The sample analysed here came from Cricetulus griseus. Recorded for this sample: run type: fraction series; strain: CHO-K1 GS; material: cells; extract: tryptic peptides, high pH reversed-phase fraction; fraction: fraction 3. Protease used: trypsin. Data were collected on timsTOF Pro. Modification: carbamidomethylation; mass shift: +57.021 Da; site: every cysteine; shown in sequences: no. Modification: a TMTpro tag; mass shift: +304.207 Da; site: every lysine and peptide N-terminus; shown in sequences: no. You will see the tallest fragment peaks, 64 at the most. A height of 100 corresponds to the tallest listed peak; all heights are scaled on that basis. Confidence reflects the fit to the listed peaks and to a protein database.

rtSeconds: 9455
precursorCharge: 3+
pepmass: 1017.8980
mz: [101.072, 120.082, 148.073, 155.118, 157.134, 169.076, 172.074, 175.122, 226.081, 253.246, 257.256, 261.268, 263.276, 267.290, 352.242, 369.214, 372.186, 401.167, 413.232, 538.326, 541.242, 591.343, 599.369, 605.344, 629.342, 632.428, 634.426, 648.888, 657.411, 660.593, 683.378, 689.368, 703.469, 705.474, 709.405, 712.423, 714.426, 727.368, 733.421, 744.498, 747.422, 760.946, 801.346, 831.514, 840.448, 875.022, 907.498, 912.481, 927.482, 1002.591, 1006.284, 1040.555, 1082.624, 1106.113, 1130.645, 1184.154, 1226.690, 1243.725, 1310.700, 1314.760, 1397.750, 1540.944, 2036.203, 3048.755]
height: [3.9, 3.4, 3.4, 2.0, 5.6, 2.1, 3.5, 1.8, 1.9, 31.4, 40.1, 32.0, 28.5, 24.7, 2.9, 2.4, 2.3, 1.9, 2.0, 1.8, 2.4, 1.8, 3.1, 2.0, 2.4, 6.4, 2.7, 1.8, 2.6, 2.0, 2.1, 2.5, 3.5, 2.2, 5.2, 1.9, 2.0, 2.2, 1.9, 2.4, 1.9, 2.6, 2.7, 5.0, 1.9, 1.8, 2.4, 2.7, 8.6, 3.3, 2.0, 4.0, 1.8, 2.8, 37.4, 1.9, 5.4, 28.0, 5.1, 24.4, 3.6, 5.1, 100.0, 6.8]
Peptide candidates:
1) TLLAQGNQIALLDSPTALSMEEK (prob. 0.99)
Modified residues: only the fixed ones
Precursor mass error: -3.2 ppm
Bond coverage: 12 of 22
Protein: Kinesin family member 16B (Kif16b, A0A8C2QNM2)
Location: 386-408
Observed mass: 3050.672 Da
Ions assigned: [(101.072, "imm(Q)"), (401.167, "int DSPT"), (632.428, "b3"), (703.469, "b4"), (709.405, "y3"), (831.514, "b5"), (840.448, "y4"), (927.482, "y5"), (1002.591, "b7"), (1040.555, "y6"), (1130.645, "b8"), (1226.690, "b9-NH3"), (1243.725, "b9"), (1314.760, "b10"), (1540.944, "b12")]